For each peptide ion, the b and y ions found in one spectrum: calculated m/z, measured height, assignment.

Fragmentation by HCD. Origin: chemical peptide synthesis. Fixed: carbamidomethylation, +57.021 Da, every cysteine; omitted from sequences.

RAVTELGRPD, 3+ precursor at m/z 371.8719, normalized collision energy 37
134.045	10	y1
228.146	41	b2
231.098	65	y2
327.214	48	b3
387.199	5	y3
428.262	23	b4
444.220	100	y4
557.304	70	y5
686.347	7	y6

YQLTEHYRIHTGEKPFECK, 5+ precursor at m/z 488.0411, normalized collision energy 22
147.113	6	y1
292.129	100	b2
292.131	100	y4++
307.143	11	y2
340.657	27	y5++
365.843	9	y9+++
386.685	4	b6++
405.213	8	b3
447.895	5	b10+++
497.737	5	y8++
501.258	7	y12+++
548.261	11	y9++
555.612	27	y13+++
583.254	6	y4
586.297	5	b14+++
601.298	17	y14+++
644.312	11	y15+++
671.339	4	b10++
677.995	13	y16+++
680.307	9	y5

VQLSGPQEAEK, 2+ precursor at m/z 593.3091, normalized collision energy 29
147.113	3	y1
228.134	84	b2
276.155	2	y2
341.218	10	b3
347.193	5	y3
351.177	3	y6++
379.688	3	y7++
423.204	3	y8++
428.250	2	b4
476.235	5	y4
479.746	2	y9++
485.272	1	b5
543.775	2	y10++
604.294	1	y5
701.346	13	y6
758.368	29	y7
839.426	1	b8
845.400	68	y8
958.484	100	y9
1086.543	2	y10

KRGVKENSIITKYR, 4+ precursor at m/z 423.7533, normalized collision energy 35
175.119	23	y1
233.642	5	y3++
284.166	11	y4++
285.198	8	b5++
285.203	8	b2
332.194	4	y8+++
338.182	49	y2
340.708	17	y5++
342.225	2	b3
349.719	3	b6++
406.741	6	b7++
417.907	2	y10+++
440.766	6	y7++
450.257	47	b8++
466.277	45	y3
497.788	21	y8++
506.799	34	b9++
562.309	2	y9++
563.341	6	b10++
567.325	100	y4
569.388	4	b5
680.409	37	y5
698.431	4	b6
793.493	3	y6
812.474	2	b7
899.506	2	b8

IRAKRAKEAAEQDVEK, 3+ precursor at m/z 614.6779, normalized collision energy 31
147.113	24	y1
276.155	14	y2
313.216	3	b5++
375.224	16	y3
477.304	6	b8++
612.862	14	b11++
676.891	5	b12++
734.405	100	b13++
783.939	34	b14++
786.921	7	y14++
848.460	68	b15++

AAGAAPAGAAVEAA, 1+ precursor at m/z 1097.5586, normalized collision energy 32
143.081	7	b2
200.103	42	b3
271.140	100	b4
342.177	63	b5
439.230	78	b6
510.267	31	b7
567.289	76	b8
638.326	61	b9
709.363	50	b10
756.389	54	y9
808.431	12	b11
827.426	9	y10
937.474	10	b12

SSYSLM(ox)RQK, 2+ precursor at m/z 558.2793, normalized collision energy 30
147.113	92	y1
175.071	62	b2
338.135	18	b3
346.200	6	y5++
389.716	40	y6++
425.167	7	b4
431.272	21	y3
471.247	95	y7++
514.763	50	y8++
578.308	41	y4
691.392	37	y5
778.424	100	y6
841.387	8	b7
941.487	48	y7
969.446	8	b8